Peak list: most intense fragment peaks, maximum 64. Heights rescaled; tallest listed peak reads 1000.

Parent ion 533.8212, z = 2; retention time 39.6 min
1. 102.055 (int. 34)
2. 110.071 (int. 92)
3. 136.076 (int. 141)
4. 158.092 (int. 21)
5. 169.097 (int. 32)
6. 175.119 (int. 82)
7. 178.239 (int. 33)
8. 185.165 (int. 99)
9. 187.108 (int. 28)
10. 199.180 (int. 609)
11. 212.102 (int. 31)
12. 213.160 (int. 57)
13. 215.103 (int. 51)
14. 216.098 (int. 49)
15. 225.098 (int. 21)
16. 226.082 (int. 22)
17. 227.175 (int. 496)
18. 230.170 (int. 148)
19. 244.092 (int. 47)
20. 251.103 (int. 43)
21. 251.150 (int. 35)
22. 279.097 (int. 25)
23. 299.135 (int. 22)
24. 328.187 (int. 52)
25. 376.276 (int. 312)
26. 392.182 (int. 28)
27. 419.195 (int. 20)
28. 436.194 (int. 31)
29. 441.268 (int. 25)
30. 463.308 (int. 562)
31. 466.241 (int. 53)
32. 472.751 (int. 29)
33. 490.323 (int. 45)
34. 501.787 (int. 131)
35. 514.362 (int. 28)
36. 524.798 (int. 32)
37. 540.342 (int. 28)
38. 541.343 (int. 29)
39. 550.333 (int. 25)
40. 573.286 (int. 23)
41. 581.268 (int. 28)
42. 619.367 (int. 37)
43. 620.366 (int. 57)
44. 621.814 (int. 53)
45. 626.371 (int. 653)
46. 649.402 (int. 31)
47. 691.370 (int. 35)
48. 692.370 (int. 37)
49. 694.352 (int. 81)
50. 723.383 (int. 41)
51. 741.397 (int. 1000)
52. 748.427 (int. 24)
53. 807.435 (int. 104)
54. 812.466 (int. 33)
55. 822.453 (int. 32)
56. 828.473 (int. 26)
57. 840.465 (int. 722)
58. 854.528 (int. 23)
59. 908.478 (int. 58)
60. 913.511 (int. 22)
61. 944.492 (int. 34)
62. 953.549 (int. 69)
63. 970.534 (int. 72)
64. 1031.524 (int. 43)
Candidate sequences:
#1 ILVDYSK[TMT6plex] (99%)
Molecular formula: C47[13C]4H84N9[15N]O14
Calculated monoisotopic mass: 1065.6273 Da
Matched intensity: 74%
Backbone bonds with an ion: 6 of 6
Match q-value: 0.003
Species: Felis catus
Stretches of unproven order: none
Annotation: 376.276 y1; 463.308 y2; 626.371 y3; 741.397 y4; 840.465 y5; 953.549 y6; 227.175 b2; 441.268 b4; 691.370 b6; 723.383 y4-H2O; 822.453 y5-H2O; 199.180 a2; 185.165 internal LV-CO; 187.108 internal VD-CO; 213.160 internal LV; 215.103 internal VD; 251.103 internal YS; 279.097 internal DY; 328.187 internal LVD; 136.076 immonium Y; 230.170 cleaved tag

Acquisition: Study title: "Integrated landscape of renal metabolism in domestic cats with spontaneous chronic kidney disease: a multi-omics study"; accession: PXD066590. The biological material was derived from Felis catus. Conditions of this sample: material: kidney medulla. Digest: trypsin. Measured on Orbitrap Fusion Lumos.